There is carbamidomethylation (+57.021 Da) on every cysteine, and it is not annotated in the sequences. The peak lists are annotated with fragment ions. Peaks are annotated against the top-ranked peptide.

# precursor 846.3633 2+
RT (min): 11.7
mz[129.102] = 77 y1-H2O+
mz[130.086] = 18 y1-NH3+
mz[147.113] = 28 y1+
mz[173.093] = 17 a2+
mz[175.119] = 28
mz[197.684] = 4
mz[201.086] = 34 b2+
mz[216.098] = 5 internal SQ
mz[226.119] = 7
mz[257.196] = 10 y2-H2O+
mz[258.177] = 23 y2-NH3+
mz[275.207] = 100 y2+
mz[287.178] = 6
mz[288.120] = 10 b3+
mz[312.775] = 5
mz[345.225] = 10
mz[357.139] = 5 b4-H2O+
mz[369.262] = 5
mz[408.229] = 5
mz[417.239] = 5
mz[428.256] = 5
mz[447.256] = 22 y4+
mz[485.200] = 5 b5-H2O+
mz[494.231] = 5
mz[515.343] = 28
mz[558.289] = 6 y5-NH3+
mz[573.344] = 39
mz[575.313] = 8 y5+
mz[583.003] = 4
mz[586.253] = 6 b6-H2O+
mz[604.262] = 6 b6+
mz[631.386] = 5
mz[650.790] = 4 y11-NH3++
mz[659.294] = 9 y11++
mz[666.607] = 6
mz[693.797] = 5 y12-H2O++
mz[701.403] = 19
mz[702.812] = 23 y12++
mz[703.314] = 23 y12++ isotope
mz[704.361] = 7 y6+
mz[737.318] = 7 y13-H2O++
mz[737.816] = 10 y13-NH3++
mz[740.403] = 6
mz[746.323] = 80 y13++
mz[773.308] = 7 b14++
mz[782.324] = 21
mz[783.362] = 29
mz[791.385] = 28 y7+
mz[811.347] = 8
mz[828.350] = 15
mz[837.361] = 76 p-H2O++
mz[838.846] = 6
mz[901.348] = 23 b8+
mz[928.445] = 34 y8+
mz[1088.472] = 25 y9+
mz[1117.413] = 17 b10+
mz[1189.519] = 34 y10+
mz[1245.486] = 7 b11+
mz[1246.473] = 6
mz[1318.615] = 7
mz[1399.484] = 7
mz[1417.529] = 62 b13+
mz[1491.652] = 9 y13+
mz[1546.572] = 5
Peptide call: AESSQTCHSEQGDKK
Confidence: secure, 99%
Could also be: nothing close
Calculated monoisotopic mass: 1690.7217 Da; Precursor mass error: -5.7 ppm; Explained intensity: 75%; Protein: ATP-dependent DNA helicase Q1 (RECQL, P46063); Protein positions: 600-614; Protein's organism: Homo sapiens; Neutral mass: 1690.712 Da; Order not shown by the fragments: A1-E2, G12-D13

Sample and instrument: The sample comes from Homo sapiens. Conditions of this sample: material: cell line; strain: TYKNUCP. Proteolysis: trypsin. For these spectra the fragmentation method was HCD.